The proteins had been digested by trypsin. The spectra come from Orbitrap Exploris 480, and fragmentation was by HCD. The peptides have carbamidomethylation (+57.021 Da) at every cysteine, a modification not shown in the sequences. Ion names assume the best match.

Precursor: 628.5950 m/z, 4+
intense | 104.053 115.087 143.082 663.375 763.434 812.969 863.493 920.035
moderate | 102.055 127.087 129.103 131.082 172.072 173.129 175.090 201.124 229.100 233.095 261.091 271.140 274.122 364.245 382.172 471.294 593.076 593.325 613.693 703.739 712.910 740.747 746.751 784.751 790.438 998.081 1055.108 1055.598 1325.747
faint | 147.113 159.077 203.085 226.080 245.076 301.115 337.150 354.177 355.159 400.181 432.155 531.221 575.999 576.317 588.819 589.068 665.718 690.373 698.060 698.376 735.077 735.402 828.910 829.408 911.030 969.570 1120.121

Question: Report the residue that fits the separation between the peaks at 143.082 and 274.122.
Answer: The gap comes to 131.040. The residue that fits is methionine (M), residue mass 131.040.

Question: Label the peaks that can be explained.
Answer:
- immonium E, 102.055
- immonium M, 104.053
- a2+, 115.087
- y1-H2O+, 129.103
- b2+, 143.082
- y1+, 147.113
- internal NG, 172.072
- internal TV-CO, 173.129
- internal AM-CO, 175.090
- internal TV, 201.124
- internal AM, 203.085
- internal ME-CO, 233.095
- internal ED, 245.076
- internal ME, 261.091
- internal NGV, 271.140
- b3+, 274.122
- internal ENG, 301.115
- y6++, 364.245
- internal ENGV, 400.181
- internal MENG, 432.155
- y4+, 471.294
- y15+++, 575.999
- y21++++, 593.076
- y21++++ M+1, 593.325
- y16+++, 613.693
- y11++, 663.375
- y18+++, 665.718
- y19+++, 703.739
- y12++, 712.910
- y20+++, 746.751
- y13++, 763.434
- y21+++, 790.438
- y14++, 812.969
- y15++, 863.493
- y16-H2O++, 911.030
- y16++, 920.035
- y17++, 969.570
- y18++, 998.081
- y19++, 1055.108
- y11+, 1325.747

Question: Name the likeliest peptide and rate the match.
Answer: AAMENGVLTVTVPKEEDKKPQVK, 99%